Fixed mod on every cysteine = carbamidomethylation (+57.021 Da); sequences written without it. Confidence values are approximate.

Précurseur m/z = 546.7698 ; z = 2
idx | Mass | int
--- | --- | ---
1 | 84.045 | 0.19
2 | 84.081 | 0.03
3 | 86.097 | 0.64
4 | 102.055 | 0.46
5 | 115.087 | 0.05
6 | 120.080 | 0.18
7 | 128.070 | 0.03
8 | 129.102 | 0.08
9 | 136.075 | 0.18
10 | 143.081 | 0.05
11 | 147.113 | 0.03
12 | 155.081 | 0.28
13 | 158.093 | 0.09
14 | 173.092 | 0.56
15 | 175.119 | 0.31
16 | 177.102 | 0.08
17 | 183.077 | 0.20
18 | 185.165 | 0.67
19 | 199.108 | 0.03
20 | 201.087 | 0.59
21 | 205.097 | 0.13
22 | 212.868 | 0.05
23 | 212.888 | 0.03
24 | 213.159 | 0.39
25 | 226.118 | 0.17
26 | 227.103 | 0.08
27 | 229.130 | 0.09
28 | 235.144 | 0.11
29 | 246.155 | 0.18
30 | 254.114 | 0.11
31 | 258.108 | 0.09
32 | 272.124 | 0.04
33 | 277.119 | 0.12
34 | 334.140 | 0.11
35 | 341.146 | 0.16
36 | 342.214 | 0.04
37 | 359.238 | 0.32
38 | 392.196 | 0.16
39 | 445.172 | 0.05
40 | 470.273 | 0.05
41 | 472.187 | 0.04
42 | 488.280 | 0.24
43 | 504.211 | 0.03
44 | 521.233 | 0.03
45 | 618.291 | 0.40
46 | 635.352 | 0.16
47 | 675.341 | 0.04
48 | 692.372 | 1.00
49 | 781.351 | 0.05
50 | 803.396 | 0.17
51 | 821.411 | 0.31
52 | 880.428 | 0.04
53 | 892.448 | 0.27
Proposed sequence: EAAEGFELAR [near certain]
Calculated mass: 1091.5247 Da; Intensity explained: 69%; Cleavages seen: 8 of 9; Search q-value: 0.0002; Precursor neutral mass: 1091.525 Da; Order not fixed by the main ion series: E1-A2
Ion assignments: {"84.045": "imm E-H2O", "86.097": "imm L/I", "102.055": "a1", "115.087": "int(AA-CO)", "120.080": "imm F", "143.081": "int(AA)", "158.093": "y1-NH3", "173.092": "a2", "175.119": "y1", "177.102": "int(GF-CO)", "183.077": "b2-H2O", "201.087": "b2", "205.097": "int(GF)", "229.130": "y2-NH3", "246.155": "y2", "254.114": "b3-H2O", "258.108": "int(AEG)", "272.124": "b3", "277.119": "int(FE)", "334.140": "int(EGF)", "342.214": "y3-NH3", "359.238": "y3", "470.273": "y4-H2O", "488.280": "y4", "635.352": "y5", "675.341": "y6-NH3", "692.372": "y6", "803.396": "y7-H2O", "821.411": "y7", "892.448": "y8"}

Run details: Origin (species): Hyphomicrobium sp. MC8b. Experimental condition: strain: MC8b; material: cells; medium: mineral minimal medium; time: exponential phase; genome: PRJEB40967. Peptides were produced with trypsin as the protease. Instrument for these spectra: Q Exactive HF.